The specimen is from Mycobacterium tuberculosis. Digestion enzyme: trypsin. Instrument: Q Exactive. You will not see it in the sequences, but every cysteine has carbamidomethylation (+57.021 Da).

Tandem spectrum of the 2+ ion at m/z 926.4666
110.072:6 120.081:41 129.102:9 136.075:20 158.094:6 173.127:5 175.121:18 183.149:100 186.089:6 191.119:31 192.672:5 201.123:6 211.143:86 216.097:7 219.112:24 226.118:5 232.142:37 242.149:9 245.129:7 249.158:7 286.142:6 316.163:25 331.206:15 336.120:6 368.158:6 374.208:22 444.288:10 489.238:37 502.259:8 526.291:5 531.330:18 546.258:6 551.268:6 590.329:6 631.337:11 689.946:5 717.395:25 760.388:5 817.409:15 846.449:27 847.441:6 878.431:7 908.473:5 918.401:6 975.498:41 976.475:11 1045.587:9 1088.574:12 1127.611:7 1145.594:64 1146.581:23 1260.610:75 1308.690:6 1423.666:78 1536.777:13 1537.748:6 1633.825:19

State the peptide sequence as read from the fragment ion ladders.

The precursor's neutral mass is 1850.919 Da, given m/z 926.4666 and charge 2+.

Reading from the C-terminal end, the y series starts at water plus a proton (19.018):
y1 175.121: +156.103 = R
y2 232.142: +57.021 = G
y3 331.206: +99.064 = V
y4 444.288: +113.082 = L/I
y5 531.330: +87.042 = S
y6 717.395: +186.065 = W
y7 846.449: +129.054 = E
y8 975.498: +129.049 = E
y9 1088.574: +113.076 = L/I
y10 1145.594: +57.020 = G
y11 1260.610: +115.016 = D
y12 1423.666: +163.056 = Y
Going from the last y ion to the whole peptide (MH+): 428.26 = a gap (residues unknown)

b ions read from the N-terminal end; the starting point is a proton (1.007):
b2 219.112: +218.105 = a mass that would fit A + F
b3 316.163: +97.051 = P

Across the two ladders, b 316.163 to the complement of y 1423.666: 113.10 = L/I

These singly charged ions give only part of the sequence: <gap 218.105>PLYDGLEEWSLVGR. L = Leu or Ile.

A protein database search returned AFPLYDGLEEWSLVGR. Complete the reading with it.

- AF: calculated 218.106, observed 218.105
The peptide's calculated mass is 1850.920 Da.

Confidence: very high
Identified fragments: {"internal-PL-CO": 183.149, "internal-PL": 211.143, "y12": 1423.666, "y11": 1260.610, "y10": 1145.594, "imm F": 120.081, "y8": 975.498, "y2": 232.142, "a2": 191.119, "y7": 846.449, "b3": 316.163, "y6": 717.395, "b2": 219.112, "internal-PLY": 374.208, "imm Y": 136.075, "y14": 1633.825, "y5": 531.330, "y1": 175.121, "y14^2": 817.409, "y3": 331.206, "y13": 1536.777, "y9": 1088.574, "y4": 444.288, "internal-FP": 245.129, "internal-SL": 201.123, "internal-PLYDG": 546.258, "y1-NH3": 158.094, "internal-YDG": 336.120, "y13-NH3^2": 760.388, "internal-SL-CO": 173.127}